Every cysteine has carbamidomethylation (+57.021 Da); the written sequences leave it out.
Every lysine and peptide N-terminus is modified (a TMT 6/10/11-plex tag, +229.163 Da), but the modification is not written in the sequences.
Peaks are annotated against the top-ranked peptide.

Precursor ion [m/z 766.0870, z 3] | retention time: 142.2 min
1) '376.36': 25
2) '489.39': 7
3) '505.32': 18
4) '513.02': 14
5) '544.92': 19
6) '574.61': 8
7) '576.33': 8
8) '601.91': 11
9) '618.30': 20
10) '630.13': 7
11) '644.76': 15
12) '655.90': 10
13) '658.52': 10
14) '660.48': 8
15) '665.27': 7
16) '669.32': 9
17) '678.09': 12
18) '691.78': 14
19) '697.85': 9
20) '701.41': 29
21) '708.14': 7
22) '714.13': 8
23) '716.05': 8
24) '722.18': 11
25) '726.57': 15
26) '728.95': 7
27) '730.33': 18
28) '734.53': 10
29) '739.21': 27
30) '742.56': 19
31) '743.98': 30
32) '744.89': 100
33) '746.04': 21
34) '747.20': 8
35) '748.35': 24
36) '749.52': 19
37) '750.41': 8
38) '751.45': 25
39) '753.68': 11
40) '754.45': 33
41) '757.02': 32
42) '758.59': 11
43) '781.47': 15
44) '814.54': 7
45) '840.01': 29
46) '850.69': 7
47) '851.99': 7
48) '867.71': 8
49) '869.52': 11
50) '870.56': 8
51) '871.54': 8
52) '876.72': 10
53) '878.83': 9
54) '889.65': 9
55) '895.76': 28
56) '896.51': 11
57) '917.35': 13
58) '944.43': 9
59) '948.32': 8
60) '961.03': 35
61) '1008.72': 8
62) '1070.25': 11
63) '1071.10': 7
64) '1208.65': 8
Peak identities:
y1 +K 376.36
y2 +E 505.32
y3 +L 618.30
y4 +Y 781.47
y6 +LN 1008.72
y8 +EA 1208.65
b7(2+) 544.92
b9(2+) +EA 644.76
b10(2+) +L 701.41
b11(2+) +N 758.59
b12(2+) +Y 840.01
b14(2+) +LE 961.03
a5 814.54
Likeliest peptide: RLPVM(+15.99)MDEALNYLEK, probability 0.50 / RLPVMM(+15.99)DEALNYLEK, probability 0.50
Same sequence; the site is what is uncertain.
Source protein: Dolichyl-phosphate beta-glucosyltransferase (Alg5, Q9DB25); Protein positions: 79-93; Taxon: Mus musculus

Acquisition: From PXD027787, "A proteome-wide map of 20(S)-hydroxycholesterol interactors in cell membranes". Sample species: Mus musculus. Digestion of the proteins employed trypsin. MS/MS fragmentation: CID. The fragment scans are low resolution (about ±0.5 m/z).